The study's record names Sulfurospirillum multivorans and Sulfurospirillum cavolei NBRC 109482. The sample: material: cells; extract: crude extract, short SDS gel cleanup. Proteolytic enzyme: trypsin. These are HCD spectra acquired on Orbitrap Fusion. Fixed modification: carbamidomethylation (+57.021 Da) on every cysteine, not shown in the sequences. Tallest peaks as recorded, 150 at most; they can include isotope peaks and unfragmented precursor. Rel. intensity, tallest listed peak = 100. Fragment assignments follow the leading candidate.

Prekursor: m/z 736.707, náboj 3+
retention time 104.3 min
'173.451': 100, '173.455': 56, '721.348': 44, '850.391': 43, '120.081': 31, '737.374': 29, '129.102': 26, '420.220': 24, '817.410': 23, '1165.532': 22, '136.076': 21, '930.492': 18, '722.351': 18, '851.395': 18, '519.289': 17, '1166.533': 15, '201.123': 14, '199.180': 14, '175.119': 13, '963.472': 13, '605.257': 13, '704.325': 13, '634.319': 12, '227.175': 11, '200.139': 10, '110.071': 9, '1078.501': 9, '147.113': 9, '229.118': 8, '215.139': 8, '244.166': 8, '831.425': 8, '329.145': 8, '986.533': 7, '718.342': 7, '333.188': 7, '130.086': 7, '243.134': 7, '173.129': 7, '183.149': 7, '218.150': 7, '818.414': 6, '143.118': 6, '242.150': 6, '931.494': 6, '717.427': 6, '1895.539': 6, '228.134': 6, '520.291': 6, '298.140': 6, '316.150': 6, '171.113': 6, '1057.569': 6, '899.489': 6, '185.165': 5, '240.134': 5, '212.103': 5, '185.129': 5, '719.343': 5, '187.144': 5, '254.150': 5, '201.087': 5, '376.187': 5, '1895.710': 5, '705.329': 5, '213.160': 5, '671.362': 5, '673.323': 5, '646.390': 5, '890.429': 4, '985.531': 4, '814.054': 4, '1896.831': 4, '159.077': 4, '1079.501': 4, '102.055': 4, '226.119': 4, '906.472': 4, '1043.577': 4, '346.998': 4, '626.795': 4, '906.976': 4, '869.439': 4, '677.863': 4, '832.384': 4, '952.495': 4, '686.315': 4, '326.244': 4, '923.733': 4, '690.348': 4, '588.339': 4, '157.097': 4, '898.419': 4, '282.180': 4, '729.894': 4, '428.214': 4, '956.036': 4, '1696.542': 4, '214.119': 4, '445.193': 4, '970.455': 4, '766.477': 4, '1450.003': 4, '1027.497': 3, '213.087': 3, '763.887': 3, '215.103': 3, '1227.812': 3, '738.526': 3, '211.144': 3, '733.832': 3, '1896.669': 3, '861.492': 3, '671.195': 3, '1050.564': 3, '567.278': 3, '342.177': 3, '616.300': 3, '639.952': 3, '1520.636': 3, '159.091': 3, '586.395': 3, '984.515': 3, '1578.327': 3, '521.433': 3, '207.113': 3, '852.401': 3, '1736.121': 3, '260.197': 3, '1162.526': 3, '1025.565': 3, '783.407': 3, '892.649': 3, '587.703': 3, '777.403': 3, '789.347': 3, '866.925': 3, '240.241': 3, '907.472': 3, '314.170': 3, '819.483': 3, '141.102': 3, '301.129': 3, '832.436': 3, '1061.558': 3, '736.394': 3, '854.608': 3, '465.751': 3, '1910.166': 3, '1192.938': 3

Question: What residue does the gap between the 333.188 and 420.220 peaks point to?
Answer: Gap: 87.032 | Match: serine (S) | Residue mass: 87.032

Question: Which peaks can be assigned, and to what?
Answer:
* 102.055 = Imm-E
* 120.081 = Imm-F
* 129.102 = a2
* 157.097 = b2
* 175.119 = y1
* 214.119 = b3
* 298.140 = int LSD-H2O
* 316.150 = int LSD
* 326.244 = int VIL
* 329.145 = b4
* 333.188 = y3
* 376.187 = int EFV
* 420.220 = y4
* 445.193 = int SDLE
* 519.289 = y5
* 520.291 = y5+i
* 605.257 = b6
* 616.300 = y6-H2O
* 634.319 = y6
* 686.315 = b7-H2O
* 704.325 = b7
* 705.329 = b7+i
* 721.348 = y7
* 722.351 = y7+i
* 817.410 = b8
* 818.414 = b8+i
* 832.384 = y8-H2O
* 850.391 = y8
* 851.395 = y8+i
* 852.401 = y8+2i
* 930.492 = b9
* 931.494 = b9+i
* 963.472 = y9
* 1025.565 = b10-H2O
* 1043.577 = b10
* 1078.501 = y10
* 1079.501 = y10+i
* 1165.532 = y11
* 1166.533 = y11+i

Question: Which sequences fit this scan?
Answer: VGGDEFVILLSDLESDVSSAR (confident)

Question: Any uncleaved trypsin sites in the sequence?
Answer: It has none.

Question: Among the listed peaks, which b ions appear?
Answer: b2, b3, b4, b6, b7, b8, b9 and b10.